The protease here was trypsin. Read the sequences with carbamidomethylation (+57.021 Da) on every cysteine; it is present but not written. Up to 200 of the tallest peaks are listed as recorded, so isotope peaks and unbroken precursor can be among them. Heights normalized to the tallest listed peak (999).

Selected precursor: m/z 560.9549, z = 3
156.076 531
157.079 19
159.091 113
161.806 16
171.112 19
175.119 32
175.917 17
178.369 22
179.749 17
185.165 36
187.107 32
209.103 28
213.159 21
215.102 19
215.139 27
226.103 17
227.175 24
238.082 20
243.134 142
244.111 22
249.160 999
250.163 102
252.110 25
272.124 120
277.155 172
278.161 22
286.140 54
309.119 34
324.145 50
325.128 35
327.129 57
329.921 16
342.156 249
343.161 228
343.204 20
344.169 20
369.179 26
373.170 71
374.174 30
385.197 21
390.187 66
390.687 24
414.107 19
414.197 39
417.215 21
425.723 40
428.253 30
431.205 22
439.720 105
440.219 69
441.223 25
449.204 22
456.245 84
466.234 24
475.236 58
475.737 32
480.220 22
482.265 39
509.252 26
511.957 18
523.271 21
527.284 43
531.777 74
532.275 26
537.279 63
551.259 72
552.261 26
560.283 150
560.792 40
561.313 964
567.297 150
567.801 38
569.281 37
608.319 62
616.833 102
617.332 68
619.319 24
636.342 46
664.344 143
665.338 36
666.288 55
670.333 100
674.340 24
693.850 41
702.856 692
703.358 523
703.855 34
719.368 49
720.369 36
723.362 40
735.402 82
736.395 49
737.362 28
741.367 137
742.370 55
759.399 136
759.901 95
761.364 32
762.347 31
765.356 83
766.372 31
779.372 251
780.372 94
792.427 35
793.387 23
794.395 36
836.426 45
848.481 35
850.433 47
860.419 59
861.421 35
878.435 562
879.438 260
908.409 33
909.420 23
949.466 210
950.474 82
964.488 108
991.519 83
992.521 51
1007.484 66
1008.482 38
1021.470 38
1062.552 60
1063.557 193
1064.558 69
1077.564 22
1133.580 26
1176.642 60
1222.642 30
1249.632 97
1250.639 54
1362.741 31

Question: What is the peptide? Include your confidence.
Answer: YLGDVAIAHATGAVWH
Posterior probability: 0.99

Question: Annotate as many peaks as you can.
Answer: 156.08: y1, 342.16: y2, 569.28: y5, 670.33: y6, 741.37: y7, 878.44: y8, 439.72: y8++, 949.47: y9, 475.24: y9++, 1062.55: y10, 531.78: y10++, 1133.58: y11, 567.30: y11++, 616.83: y12++, 674.34: y13++, 702.86: y14++, 759.40: y15++, 277.16: b2, 449.20: b4, 619.32: b6, 324.15: y2-H2O, 723.36: y7-H2O, 860.42: y8-H2O, 466.23: y9-H2O++, 665.34: y13-H2O++, 693.85: y14-H2O++, 249.16: a2, 171.11: internal LG, 187.11: internal DV-CO, 209.10: internal AH, 215.10: internal DV, 272.12: internal GDV, 286.14: internal LGD, 343.16: internal GDVA, 159.09: imm(W), 157.08: y1 13C, 250.16: a2 13C, 278.16: b2 13C, 440.22: y8++ 13C, 475.74: y9++ 13C, 532.28: y10++ 13C, 567.80: y11++ 13C, 617.33: y12++ 13C, 703.36: y14++ 13C, 703.86: y14++ 13C2, 742.37: y7 13C, 759.90: y15++ 13C, 861.42: y8-H2O 13C, 879.44: y8 13C, 950.47: y9 13C

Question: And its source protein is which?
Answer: Transducin/WD40 repeat-like superfamily protein (TWD40-2, F4KIH8), residues 716 to 731 (other genes whose proteins hold it: 6).